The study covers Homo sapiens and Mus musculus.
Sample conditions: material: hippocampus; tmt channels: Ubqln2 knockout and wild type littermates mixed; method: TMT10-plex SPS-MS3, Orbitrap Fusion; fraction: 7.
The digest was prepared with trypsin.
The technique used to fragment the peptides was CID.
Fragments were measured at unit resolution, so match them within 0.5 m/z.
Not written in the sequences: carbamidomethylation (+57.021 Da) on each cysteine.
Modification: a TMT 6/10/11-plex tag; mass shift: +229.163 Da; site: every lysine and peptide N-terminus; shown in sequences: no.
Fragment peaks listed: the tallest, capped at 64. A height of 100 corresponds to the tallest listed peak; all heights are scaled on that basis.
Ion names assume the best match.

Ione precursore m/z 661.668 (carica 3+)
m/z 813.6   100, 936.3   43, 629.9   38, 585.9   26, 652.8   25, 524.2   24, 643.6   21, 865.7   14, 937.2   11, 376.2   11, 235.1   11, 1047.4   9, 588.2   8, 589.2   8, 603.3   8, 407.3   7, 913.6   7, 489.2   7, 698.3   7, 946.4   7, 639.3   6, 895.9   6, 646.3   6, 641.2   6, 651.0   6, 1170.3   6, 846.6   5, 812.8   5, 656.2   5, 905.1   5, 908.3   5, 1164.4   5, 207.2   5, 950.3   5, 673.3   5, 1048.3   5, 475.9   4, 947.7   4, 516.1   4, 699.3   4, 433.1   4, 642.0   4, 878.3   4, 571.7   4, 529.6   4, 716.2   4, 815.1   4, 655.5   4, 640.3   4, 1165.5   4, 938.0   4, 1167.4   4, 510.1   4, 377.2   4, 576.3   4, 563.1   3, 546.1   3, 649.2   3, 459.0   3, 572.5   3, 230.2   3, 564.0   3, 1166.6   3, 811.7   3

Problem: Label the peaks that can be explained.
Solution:
mz,ion
475.9,y8^2+
489.2,y4
524.2,y9^2+
546.1,b3
585.9,b9^2+
652.8,y12-H2O^2+
716.2,y6
813.6,y7
905.1,b15^2+
936.3,b7
937.2,b7 13C
950.3,y8
1047.4,y9
1048.3,y9 13C

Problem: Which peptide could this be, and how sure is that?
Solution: DNSDFGAPHPQVQSVR (very high)

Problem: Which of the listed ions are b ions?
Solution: b3, b7, b9 and b15.

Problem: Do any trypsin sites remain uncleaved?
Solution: No missed cleavages.

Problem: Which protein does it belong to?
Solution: Beta-crystallin B2 (Crybb2, P62696, Mus musculus), residues 173 to 188.